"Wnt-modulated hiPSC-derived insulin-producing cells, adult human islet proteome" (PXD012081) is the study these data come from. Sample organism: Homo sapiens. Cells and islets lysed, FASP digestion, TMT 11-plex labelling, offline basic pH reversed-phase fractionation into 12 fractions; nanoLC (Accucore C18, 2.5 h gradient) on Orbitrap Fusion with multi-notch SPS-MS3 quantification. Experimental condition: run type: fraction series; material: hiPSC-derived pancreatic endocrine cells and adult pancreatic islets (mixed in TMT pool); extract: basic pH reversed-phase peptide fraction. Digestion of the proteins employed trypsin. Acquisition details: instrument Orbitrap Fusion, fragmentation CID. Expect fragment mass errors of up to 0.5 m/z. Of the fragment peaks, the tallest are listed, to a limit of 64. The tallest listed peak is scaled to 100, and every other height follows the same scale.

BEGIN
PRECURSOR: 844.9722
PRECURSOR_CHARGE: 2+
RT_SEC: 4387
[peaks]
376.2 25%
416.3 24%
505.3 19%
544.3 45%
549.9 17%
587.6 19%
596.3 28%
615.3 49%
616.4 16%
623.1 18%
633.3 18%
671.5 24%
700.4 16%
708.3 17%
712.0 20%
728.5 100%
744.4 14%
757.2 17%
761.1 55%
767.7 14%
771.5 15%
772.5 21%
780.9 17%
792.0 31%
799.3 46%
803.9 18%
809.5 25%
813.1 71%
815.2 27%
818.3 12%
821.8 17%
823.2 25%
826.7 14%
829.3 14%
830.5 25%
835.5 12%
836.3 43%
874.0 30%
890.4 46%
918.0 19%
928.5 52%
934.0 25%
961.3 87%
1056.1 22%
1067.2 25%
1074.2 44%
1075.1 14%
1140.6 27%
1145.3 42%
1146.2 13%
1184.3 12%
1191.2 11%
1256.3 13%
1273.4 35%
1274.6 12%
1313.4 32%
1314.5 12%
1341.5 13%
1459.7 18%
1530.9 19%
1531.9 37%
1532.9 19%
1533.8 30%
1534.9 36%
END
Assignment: (tmt)-WQALAEQQEK(tmt)
Est. probability: 99%
Chemical formula: C70[13C]8H123N17[15N]2O22
Matched intensity: 46%
Bonds covered: 9 of 9
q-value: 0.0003
From protein: cGMP-specific 3',5'-cyclic phosphodiesterase (PDE5A, O76074)
Position in protein: 853-862
Protein's organism: Homo sapiens
Observed mass: 1687.930 Da
Interpreted peaks:
376.2 y1
416.3 b1
505.3 y2
544.3 b2
615.3 b3
616.4 b3+i
633.3 y3
700.4 a4
728.5 b4
761.1 y4
799.3 b5
890.4 y5
928.5 b6
961.3 y6
1074.2 y7
1075.1 y7+i
1145.3 y8
1146.2 y8+i
1184.3 b8
1273.4 y9
1313.4 b9
1314.5 b9+i